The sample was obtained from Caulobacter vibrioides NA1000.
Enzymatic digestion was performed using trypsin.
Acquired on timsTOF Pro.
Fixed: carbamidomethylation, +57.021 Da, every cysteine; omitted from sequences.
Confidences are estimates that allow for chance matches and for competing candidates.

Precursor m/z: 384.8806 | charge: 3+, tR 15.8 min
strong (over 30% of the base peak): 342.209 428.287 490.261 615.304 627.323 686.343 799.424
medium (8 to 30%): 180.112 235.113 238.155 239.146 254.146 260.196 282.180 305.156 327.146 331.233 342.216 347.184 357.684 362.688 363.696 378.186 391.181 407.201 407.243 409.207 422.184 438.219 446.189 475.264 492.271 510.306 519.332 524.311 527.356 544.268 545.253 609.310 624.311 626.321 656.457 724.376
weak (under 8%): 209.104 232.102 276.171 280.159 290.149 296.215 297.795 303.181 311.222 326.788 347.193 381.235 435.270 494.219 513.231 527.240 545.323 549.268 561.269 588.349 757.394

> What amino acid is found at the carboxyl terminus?
R, arginine.

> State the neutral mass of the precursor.
(m/z − 1.00728) × 3 = 1151.620 Da.

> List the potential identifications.
#1 KQPLAAHMTR	secure, 99%

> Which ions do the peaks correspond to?
686.343 y6+, 799.424 y7+, 615.304 y5+, 407.201 y3+, 282.180 int. PLA, 544.268 y4+, 239.146 b2-H2O+, 527.240 y4-NH3+, 276.171 y2+
Looks chimeric with: NKVPALK [z=2] - 260.196 y2+, 331.233 y3+, 342.216 b3+, 428.287 y4+, 510.306 b5+, 527.356 y5+